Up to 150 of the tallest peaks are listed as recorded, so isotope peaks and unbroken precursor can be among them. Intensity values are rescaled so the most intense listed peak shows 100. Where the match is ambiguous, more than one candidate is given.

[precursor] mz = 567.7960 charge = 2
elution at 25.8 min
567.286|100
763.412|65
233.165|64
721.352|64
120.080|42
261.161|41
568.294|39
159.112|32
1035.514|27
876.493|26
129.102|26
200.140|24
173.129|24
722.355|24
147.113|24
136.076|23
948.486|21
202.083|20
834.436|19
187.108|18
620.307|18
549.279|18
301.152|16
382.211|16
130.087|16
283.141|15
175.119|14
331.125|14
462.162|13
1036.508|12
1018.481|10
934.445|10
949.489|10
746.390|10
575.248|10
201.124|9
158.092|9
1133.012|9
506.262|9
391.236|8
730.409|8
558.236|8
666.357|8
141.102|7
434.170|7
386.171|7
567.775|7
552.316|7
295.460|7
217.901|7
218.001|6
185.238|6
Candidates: {"VSNITNDMIK": "99%"}
Cleavages seen: 8 of 9; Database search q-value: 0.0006; Measured neutral mass: 1133.577 Da; Order not shown by the fragments: M8-I9
Identified fragments: 129.10 (y(1)-H2O); 130.09 (y(1)-NH3); 147.11 (y(1)); 159.11 (a(2)); 187.11 (b(2)); 283.14 (b(3)-H2O); 301.15 (b(3)); 331.13 (int. TND); 391.24 (y(3)); 462.16 (int. TNDM); 506.26 (y(4)); 620.31 (y(5)); 721.35 (y(6)); 722.36 (y(6) 13C); 834.44 (y(7)); 948.49 (y(8)); 949.49 (y(8) 13C); 1018.48 (y(9)-NH3); 1035.51 (y(9))

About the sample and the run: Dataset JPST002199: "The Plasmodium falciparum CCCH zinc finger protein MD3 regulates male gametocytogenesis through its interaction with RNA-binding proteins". Sample details: organism: Plasmodium falciparum. Protein digestion was performed with trypsin. The method of fragmentation was HCD.